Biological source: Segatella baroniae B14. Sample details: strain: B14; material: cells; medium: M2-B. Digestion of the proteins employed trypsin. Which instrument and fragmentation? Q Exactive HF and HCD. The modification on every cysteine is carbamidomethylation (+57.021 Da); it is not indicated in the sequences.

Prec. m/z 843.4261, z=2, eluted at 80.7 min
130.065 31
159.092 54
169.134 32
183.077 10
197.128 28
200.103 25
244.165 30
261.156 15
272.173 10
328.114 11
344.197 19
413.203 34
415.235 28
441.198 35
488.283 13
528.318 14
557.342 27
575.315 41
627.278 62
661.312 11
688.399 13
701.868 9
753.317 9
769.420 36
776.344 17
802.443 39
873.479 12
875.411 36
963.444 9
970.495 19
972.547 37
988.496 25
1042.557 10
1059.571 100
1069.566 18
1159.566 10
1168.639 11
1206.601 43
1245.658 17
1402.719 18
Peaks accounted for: immonium W at 159.092 | y(2) at 261.156 | b(3) at 328.114 | a(4) at 413.203 | b(4) at 441.198 | y(4) at 488.283 | y(5) at 575.315 | b(5) at 627.278 | y(6) at 688.399 | b(7)-H2O at 753.317 | y(7) at 802.443 | y(9) at 972.547 | y(10)-NH3 at 1042.557 | y(10) at 1059.571 | y(11) at 1245.658
Assignment: (pyro)-QTDLWSGLNISNLNK (prob. 99%)
Mods: cyclisation to pyroglutamate on the N-terminus
Calculated mass: 1684.8420 Da
Precursor error: -2.6 ppm
Explained intensity: 48%
Backbone bonds with an ion: 9 of 14
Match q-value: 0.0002
From protein: TonB-dependent outer membrane receptor (PBR_2400, D8DUK7)
Neutral mass: 1684.838 Da
Order taken from the database: Q1-D3, G7-L8, N12-L13, N14-K15